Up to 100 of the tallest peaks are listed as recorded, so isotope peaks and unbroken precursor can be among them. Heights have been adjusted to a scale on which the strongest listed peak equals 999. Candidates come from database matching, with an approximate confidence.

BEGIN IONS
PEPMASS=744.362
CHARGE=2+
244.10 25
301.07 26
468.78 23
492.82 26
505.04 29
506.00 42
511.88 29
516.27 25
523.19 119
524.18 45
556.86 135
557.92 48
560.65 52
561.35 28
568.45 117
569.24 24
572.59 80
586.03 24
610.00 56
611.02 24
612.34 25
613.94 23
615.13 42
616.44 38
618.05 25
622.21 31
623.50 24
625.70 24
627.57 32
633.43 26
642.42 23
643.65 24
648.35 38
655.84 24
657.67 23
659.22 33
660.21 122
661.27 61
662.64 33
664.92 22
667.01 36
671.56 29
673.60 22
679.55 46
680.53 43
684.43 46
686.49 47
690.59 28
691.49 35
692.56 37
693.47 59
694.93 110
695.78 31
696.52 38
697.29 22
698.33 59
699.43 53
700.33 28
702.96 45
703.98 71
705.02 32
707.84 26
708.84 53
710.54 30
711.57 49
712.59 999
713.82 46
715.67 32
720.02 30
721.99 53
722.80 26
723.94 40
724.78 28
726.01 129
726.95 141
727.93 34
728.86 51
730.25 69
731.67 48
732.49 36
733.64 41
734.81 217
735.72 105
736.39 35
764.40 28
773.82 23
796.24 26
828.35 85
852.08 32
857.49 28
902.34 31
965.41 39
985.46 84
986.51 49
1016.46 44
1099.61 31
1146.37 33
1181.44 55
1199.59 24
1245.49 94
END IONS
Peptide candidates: {"GIAM[+15.9949]NPIDHPHGGR": "near certain"}
Elemental formula: C62H98N22O19S | Intensity explained: 12% | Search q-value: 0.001 | Source protein: Uncharacterized protein (CHLRE_07g348850v5, A0A2K3DL58) | Species: Chlamydomonas reinhardtii | Order not fixed by the main ion series: G1-N5, P6-D8, P10-H11, G12-R14
Fragment ions: y5 523.19 | y5 M+1 524.18 | y6 660.21 | y6 M+1 661.27 | b8 828.35 | b9 965.41 | y9 985.46 | y9 M+1 986.51 | b11-H2O 1181.44 | b11 1199.59

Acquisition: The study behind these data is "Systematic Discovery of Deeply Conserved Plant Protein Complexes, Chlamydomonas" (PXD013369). Sample species: Chlamydomonas reinhardtii. Digestion enzyme: trypsin. Expect fragment mass errors of up to 0.5 m/z.